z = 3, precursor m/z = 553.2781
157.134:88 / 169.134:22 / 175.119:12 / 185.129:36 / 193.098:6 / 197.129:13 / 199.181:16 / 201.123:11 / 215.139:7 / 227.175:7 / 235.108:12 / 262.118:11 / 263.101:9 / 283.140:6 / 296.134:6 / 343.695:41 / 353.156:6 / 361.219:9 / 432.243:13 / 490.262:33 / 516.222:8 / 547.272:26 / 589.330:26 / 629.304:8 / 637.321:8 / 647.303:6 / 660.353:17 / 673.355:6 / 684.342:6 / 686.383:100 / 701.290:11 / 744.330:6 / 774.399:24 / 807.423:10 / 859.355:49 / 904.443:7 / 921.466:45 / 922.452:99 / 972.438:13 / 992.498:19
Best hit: GTHGYLDDIPVESVR, probability 99%
Modifications: none | Elemental formula: C72H112N20O25 | Theoretical neutral mass: 1656.8107 Da | Error: +1.0 ppm | Explained intensity: 44% | Protein's organism: Aquifex aeolicus | Observed mass: 1656.812 Da | Order not shown by the fragments: G1-H3, S13-V14
Fragment annotation: 169.134 -> int. PV-CO, 175.119 -> y1+, 197.129 -> int. PV, 296.134 -> b3+, 343.695 -> y6++, 353.156 -> b4+, 361.219 -> y3+, 490.262 -> y4+, 516.222 -> b5+, 547.272 -> p-H2O+++, 589.330 -> y5+, 629.304 -> b6+, 686.383 -> y6+, 744.330 -> b7+, 859.355 -> b8+, 972.438 -> b9+

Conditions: Sample species: Aquifex aeolicus. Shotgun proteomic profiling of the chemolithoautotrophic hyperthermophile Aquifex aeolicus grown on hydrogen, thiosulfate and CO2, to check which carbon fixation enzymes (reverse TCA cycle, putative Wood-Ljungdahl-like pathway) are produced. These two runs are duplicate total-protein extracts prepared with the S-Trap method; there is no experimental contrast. Conditions of this sample: strain: VF5; material: cells; medium: SME mineral medium with thiosulfate under H2/CO2; time: late exponential phase; extract: total protein extract (5% SDS), S-Trap digestion. Digestion: trypsin. Spectra were acquired by HCD fragmentation; the instrument was Q Exactive.